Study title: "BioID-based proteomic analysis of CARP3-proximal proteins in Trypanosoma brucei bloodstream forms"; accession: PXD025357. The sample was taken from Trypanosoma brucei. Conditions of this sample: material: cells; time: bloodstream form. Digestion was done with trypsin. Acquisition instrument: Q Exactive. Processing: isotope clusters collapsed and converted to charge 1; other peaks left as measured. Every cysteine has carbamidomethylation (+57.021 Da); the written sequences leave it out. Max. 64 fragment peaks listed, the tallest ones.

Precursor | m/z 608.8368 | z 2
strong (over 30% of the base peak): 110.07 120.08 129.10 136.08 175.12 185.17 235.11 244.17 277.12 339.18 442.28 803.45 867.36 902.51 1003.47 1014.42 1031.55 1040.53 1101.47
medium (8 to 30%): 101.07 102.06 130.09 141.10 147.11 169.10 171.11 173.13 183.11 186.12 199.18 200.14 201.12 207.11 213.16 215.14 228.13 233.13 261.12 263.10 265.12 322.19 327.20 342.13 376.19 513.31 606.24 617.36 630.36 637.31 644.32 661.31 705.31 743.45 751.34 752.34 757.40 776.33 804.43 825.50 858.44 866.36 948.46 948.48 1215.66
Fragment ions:
y1+ 175.12
y5+ 617.36
y6+ 803.45
y7+ 902.51
y8+ 1031.55
b2+ 186.12
b2-NH3+ 169.10
imm. E 102.06
Potential peptides:
1) GKEVWEIISR (good)
PTMs: none
Chemical formula: C55H89N15O16
Monoisotopic mass: 1215.6612 Da
Bond coverage: 5 of 9
Stretches of unproven order: G1-K2, E6-S9